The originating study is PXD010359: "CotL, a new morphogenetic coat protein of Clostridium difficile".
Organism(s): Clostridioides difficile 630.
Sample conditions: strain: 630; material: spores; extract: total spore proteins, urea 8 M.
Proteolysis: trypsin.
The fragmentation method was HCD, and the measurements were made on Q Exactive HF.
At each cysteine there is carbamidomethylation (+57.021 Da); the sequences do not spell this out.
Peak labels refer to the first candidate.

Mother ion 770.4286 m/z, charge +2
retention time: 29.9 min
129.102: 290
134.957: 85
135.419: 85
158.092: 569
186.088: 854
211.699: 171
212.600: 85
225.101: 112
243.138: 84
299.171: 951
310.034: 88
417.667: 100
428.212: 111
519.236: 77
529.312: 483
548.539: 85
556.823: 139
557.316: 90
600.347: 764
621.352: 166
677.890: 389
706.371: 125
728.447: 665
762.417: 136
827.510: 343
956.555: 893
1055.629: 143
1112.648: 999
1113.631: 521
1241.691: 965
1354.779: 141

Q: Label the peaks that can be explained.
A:
529.312,y4
600.347,y5
728.447,y6
827.510,y7
956.555,y8
1055.629,y9
1112.648,y10
556.823,y10²⁺
1241.691,y11
621.352,y11²⁺
1354.779,y12
677.890,y12²⁺
186.088,b2
299.171,b3
428.212,b4
129.102,y1-H2O
158.092,a2

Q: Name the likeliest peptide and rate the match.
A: NAIEGVEVKAPERK - 99%